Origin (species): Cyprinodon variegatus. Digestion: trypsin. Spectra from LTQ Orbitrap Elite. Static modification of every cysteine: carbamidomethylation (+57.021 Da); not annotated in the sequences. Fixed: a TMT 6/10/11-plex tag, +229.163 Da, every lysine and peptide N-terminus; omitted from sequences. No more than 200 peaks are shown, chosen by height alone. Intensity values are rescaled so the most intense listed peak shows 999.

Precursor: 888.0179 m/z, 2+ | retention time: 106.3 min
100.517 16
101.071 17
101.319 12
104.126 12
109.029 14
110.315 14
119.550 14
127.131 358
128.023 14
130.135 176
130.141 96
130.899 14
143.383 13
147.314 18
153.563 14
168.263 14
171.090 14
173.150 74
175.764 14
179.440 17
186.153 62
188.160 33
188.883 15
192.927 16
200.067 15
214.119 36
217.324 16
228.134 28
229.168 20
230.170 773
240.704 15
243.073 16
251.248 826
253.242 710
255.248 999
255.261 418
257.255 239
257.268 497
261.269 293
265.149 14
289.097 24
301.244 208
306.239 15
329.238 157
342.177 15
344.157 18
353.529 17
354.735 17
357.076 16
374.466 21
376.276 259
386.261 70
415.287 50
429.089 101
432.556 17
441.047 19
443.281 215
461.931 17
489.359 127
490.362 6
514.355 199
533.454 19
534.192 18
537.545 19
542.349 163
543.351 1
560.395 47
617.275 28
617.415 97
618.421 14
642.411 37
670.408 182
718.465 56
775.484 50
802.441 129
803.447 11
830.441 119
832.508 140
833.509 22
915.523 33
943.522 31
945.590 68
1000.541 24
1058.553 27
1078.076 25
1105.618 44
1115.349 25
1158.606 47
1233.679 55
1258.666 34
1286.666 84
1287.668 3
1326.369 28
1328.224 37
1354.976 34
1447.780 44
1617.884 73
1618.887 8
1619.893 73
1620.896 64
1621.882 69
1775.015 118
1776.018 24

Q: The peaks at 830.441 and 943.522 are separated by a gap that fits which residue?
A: The two peaks differ by 113.081; this matches leucine or isoleucine (L/I), residue mass 113.084.

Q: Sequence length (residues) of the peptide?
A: Its length is 14 residues.

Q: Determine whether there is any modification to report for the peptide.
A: The answer is no.

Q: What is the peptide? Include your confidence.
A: VGGVQCLGGTGALK
Probability: 99%
Also possible: none in contention

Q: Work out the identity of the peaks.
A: 101.071: Q immonium | 127.131: tag reporter | 130.135: tag reporter | 130.141: tag reporter | 214.119: internal-GGV | 228.134: internal-LGG | 230.170: cleaved tag | 301.244: a1 | 329.238: b1 | 342.177: internal-GGVQ | 376.276: y1 | 386.261: b2 | 415.287: a3 | 443.281: b3 | 489.359: y2 | 490.362: y2 iso1 | 514.355: a4 | 542.349: b4 | 543.351: b4 iso1 | 560.395: y3 | 617.415: y4 | 618.421: y4 iso1 | 642.411: a5 | 670.408: b5 | 718.465: y5 | 775.484: y6 | 802.441: a6 | 803.447: a6 iso1 | 830.441: b6 | 832.508: y7 | 833.509: y7 iso1 | 915.523: a7 | 943.522: b7 | 945.590: y8 | 1000.541: b8 | 1105.618: y9 | 1158.606: b10 | 1233.679: y10 | 1286.666: b12 | 1287.668: b12 iso1 | 1775.015: precursor | 1776.018: precursor iso1

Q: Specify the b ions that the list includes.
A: b1, b2, b3, b4, b5, b6, b7, b8, b10 and b12.

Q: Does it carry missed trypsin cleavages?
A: It has none.

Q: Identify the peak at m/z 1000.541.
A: m/z 1000.541: b8, the first 8 residues (VGGVQCLG), charge 1+.

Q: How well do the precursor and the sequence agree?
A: The theoretical value, m/z 888.0161, yields a relative error of +2.0 ppm.